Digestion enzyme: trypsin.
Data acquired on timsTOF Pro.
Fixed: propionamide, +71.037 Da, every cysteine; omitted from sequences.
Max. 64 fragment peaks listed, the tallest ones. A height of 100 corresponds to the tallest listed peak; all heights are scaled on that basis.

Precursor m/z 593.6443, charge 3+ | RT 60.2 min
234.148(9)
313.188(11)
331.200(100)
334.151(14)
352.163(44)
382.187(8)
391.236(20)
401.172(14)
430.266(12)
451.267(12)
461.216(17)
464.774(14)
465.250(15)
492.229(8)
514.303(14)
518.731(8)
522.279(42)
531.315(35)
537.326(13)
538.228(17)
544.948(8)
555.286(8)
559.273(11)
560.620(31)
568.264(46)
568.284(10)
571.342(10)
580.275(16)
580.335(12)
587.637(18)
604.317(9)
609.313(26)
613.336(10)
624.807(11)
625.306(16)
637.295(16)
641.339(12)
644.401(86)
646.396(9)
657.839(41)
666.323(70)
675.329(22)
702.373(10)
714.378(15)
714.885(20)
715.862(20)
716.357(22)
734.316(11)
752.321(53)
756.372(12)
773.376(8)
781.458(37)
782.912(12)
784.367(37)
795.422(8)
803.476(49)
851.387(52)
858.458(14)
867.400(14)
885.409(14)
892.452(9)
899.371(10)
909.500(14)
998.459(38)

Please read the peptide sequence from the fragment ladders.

The precursor, m/z 593.6443 with charge state 3+, has neutral mass 1777.911 Da.

Reading from the C-terminal end, the y series starts at water plus a proton (19.018):
y2 234.148: +215.130 = a gap that could be K + S
y3 331.200: +97.052 = P
y4 430.266: +99.066 = V
y5 531.315: +101.049 = T
y6 644.401: +113.086 = L/I
y7 781.458: +137.057 = H
Gap between the last y ion and the whole peptide (MH+): 997.46 = a stretch that the mass alone does not identify

Here is the b series, read from the N-terminus and starting from a proton (1.007):
b? 352.163: +351.156 = a stretch that the mass alone does not identify
b? 465.250: +113.087 = L/I
b? 580.275: +115.025 = D
b? 637.295: +57.020 = G
b? 752.321: +115.026 = D
b? 851.387: +99.066 = V
b? 998.459: +147.072 = F

What the steps support is [351.156 Da]LDGDVFHLTVP[215.130 Da]; they leave the rest open. Each L may be isoleucine.

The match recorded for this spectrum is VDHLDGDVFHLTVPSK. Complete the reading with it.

Gap 351.156 -> VDH (351.154)
Gap 215.130 -> SK (215.127)
Whole peptide: calculated 1777.900 Da, measured 1777.911.

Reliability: confident, 99%
Annotated peaks:
mz,ion
234.15,y2
331.20,y3
430.27,y4
531.32,y5
644.40,y6
781.46,y7
391.24,y7++
464.77,y8++
514.30,y9++
657.84,y12++
714.38,y13++
782.91,y14++
522.28,y14+++
560.62,y15+++
352.16,b3
465.25,b4
580.28,b5
637.30,b6
752.32,b7
851.39,b8
998.46,b9
568.26,b10++
624.81,b11++
675.33,b12++
313.19,y3-H2O
334.15,b3-H2O
734.32,b7-H2O
666.32,b12-H2O++
715.86,b13-H2O++
587.64,precursor-H2O+++
451.27,HLTV internal
625.31,b11++ M+1
714.89,y13++ M+1
716.36,b13-H2O++ M+1